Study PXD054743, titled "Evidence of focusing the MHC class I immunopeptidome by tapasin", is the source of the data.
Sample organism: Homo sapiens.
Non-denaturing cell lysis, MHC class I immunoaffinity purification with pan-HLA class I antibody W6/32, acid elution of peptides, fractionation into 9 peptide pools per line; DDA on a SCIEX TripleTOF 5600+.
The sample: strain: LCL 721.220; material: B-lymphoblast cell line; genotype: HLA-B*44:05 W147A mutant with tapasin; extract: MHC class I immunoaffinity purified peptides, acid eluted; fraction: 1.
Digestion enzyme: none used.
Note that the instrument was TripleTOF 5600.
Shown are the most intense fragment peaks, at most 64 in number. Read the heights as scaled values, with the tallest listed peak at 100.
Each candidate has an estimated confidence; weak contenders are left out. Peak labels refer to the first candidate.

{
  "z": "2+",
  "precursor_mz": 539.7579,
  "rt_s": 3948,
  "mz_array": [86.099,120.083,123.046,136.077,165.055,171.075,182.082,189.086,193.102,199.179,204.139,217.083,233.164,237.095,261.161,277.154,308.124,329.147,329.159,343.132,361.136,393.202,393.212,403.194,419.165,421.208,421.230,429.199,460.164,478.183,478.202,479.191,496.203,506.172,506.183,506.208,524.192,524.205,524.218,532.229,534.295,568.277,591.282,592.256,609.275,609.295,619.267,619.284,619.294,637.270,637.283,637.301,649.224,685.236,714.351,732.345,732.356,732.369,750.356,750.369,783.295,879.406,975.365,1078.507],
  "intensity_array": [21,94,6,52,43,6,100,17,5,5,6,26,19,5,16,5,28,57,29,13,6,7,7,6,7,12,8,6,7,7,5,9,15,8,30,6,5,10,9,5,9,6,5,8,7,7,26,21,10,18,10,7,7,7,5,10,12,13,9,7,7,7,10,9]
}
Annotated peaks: imm(L/I) at 86.099; imm(F) at 120.083; imm(Y) at 136.077; y1 at 182.082; a2 at 189.086; b2 at 217.083; int. LF-CO at 233.164; int. LF at 261.161; int. YI at 277.154; int. SGY at 308.124; y2 at 329.147; b4 at 361.136; int. SGYI at 421.208; a5 at 496.203; b5-H2O at 506.183; b5 at 524.205; b6-H2O at 619.267; b6 at 637.283; b7-H2O at 732.356; b7 at 750.369; precursor at 1078.507
Possible identities:
1. SESGYILFY, 0.99
Modifications: none
Error: -0.6 ppm
Share of listed intensity explained: 59%
Bond coverage: 6 of 8
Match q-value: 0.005
Observed mass: 1077.501 Da
Order taken from the database: S1-E2, S3-G4